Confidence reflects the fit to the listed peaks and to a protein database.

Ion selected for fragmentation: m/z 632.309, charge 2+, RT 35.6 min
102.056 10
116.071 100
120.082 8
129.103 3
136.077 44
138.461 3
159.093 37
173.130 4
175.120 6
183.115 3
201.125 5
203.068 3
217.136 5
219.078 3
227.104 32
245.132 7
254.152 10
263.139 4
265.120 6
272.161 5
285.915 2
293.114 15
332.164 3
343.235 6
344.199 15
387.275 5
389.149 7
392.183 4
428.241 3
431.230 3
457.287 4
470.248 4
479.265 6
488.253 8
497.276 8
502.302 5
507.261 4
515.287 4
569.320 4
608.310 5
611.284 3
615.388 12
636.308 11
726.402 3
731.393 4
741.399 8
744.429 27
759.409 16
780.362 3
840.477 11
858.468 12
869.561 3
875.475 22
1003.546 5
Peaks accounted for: 175.120 y(1), 387.275 y(3), 502.302 y(4), 615.388 y(5), 744.429 y(6), 875.475 y(7), 203.068 b(2), 389.149 b(3), 102.056 Imm-E, 159.093 Imm-W
Proposed sequence: SDWMEIDLVR - 0.99
Modifications: none
Monoisotopic mass: 1262.5965 Da
Neutral mass: 1262.603 Da
Residues whose order the peaks leave open: S1-D2, L8-V9

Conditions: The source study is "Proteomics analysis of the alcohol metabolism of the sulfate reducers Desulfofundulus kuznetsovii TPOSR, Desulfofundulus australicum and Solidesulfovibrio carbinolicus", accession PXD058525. Recorded for this sample: material: cells; genotype: wild type; treatment: electron donor: ethanol; dose: 20 mM; medium: sulfate basal medium with cobalt and vitamin B12; time: mid-exponential phase. The peptides result from digestion with trypsin. Instrument: Orbitrap Exploris 480 (fragmentation by HCD).